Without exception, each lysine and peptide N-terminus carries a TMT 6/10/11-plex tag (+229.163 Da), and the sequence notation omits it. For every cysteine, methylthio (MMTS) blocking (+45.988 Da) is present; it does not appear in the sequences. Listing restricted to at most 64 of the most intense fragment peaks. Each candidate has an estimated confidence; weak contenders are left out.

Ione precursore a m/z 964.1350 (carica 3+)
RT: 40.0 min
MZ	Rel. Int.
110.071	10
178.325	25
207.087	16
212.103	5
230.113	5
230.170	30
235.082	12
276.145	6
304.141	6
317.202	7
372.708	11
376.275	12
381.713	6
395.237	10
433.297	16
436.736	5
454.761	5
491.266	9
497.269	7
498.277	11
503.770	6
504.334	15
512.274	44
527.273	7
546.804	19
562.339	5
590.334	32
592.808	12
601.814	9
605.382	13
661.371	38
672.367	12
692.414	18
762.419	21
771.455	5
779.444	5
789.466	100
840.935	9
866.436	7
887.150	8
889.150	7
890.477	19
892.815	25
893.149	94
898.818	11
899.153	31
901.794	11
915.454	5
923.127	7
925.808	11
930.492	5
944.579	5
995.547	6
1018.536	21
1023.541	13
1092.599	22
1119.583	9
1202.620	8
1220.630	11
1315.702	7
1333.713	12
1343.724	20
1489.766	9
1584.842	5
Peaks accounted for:
y6	789.466
b5	661.371
b4	590.334
tag ion	230.170
y9-H3PO4	1092.599
b8	1018.536
b6	762.419
y9-H3PO4(2+)	546.804
b7	890.477
y5	692.414
y2	433.297
y3	504.334
y4	605.382
b11	1333.713
y1	376.275
y8-H3PO4(2+)	498.277
b10	1220.630
imm H	110.071
y6(2+)	395.237
b3	491.266
b9	1119.583
b13-H3PO4	1489.766
b10-H2O	1202.620
b11-H2O	1315.702
b1	317.202
y8-H3PO4	995.547
a4	562.339
y6-H2O	771.455
internal-TQ-H2O	212.103
y7-H2O(2+)	454.761
internal-TQ	230.113
Proposed sequence: SSSVATQQTTLSS(+79.97)IPS(+79.97)HPSTAGK, 65%; or SSSVATQQTTLS(+79.97)SIPS(+79.97)HPSTAGK, 30%
These differ only in where the modification sits.
Precursor neutral mass: 2889.383 Da

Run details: The material is from Mus musculus. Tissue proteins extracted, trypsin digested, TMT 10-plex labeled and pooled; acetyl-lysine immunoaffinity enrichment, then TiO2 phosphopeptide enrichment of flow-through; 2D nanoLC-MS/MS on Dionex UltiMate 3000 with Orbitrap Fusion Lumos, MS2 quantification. Experimental condition: strain: C57BL/6J; material: quadriceps muscle; extract: TiO2 phosphopeptide enrichment (acetyl-lysine flow-through); sex: female; mixed groups: young, aged, aged + Corylin, pooled reference. Enzyme: trypsin. MS/MS acquired on Orbitrap Fusion Lumos.